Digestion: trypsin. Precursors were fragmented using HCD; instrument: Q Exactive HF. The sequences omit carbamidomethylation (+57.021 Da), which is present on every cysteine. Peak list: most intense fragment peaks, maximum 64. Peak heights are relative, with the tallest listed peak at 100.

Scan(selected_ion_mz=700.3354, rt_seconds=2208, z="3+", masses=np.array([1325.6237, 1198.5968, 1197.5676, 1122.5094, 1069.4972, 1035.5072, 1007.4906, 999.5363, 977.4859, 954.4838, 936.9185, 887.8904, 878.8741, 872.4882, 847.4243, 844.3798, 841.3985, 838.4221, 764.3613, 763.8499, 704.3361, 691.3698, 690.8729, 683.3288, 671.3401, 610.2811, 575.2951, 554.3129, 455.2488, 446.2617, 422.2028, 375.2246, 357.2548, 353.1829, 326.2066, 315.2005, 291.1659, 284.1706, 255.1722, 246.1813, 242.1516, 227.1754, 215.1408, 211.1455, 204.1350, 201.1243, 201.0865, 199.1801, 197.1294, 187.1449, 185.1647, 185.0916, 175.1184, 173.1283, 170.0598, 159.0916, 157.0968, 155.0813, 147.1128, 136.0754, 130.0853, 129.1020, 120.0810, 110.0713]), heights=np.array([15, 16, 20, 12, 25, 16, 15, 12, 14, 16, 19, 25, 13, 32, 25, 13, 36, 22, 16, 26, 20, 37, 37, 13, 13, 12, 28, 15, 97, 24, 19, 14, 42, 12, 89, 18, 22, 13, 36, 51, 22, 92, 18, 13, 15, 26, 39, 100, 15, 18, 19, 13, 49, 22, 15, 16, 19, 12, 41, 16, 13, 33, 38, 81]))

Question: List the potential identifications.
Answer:
* ILVSCSNQQDLHEWVDR: secure, 99%

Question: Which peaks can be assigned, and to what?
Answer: 110.0713 imm. H; 159.0916 imm. W; 175.1184 y1; 199.1801 a2; 227.1754 b2; 575.2951 y4; 704.3361 y5; 763.8499 y12²⁺; 841.3985 y6; 878.8741 y14-NH3²⁺; 936.9185 y15²⁺; 954.4838 y7; 1069.4972 y8; 1197.5676 y9; 1325.6237 y10

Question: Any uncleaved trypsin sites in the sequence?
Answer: No missed cleavages.

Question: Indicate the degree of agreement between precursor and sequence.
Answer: Using the theoretical m/z of 700.3373, one obtains an error of -2.8 ppm.